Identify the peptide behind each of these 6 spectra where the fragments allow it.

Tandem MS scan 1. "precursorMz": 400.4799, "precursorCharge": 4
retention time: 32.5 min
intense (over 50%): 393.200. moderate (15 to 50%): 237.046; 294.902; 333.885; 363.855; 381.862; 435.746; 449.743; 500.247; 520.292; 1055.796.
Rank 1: IRDDERLLQEALK
Posterior probability: 90%
Explained intensity: 50%
Species: Homo sapiens
What each peak is:
b(6)^2: 393.200
b(4): 500.247
b(7)^2: 449.743

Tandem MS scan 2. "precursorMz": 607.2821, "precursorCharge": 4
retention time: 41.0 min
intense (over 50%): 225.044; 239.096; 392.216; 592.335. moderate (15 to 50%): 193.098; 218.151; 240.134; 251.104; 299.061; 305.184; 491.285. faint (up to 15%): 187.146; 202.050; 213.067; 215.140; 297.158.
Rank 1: VDYGTNYDYWGQGTTLTVSSAK
Posterior probability: 60%
What each peak is:
y(4): 392.216
y(6): 592.335
y(3): 305.184
y(5): 491.285
y(2): 218.151
int TL-28: 187.146
int TL: 215.140

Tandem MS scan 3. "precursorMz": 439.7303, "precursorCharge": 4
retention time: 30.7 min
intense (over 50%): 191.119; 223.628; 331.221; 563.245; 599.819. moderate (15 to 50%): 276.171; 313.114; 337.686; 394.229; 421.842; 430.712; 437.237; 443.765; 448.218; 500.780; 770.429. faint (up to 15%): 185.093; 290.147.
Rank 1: AFFKM(ox)DNVLIDDRR
Posterior probability: 90%
Explained intensity: 61%
Species: Homo sapiens
What each peak is:
a(2): 191.119
y(3)^2: 223.628
y(2): 331.221
y(8)^2: 500.780
y(6)-17: 770.429
y(5)^2: 337.686
int FK: 276.171
y(7)^2: 443.765
y(6)^2: 394.229

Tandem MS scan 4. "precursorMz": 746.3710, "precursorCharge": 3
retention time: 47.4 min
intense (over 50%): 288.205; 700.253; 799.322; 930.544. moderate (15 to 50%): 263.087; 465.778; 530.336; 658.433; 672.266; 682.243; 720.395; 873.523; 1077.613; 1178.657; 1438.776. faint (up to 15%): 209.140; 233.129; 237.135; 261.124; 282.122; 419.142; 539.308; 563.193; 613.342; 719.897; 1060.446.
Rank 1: no reliable match

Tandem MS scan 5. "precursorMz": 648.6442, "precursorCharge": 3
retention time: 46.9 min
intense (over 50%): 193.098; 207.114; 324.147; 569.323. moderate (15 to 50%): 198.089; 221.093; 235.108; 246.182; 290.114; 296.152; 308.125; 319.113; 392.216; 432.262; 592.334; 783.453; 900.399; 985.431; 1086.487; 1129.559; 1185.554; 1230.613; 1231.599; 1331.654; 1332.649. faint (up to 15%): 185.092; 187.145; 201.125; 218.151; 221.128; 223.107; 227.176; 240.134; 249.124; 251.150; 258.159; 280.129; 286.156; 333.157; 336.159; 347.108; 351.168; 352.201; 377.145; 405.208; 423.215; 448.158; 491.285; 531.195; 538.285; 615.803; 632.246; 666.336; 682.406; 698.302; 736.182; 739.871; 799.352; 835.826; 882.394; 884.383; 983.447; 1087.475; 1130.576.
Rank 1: not identified

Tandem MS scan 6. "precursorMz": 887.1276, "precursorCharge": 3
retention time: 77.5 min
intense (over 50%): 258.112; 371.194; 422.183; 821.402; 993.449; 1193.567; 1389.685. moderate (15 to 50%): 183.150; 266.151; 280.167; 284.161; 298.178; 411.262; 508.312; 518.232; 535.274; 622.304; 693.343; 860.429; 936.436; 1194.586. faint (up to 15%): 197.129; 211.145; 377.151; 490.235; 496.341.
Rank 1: no peptide assigned

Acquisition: The sample analysed here came from Homo sapiens. Protein digestion was performed with trypsin. MS2 spectra: HCD, acquired on Q Exactive.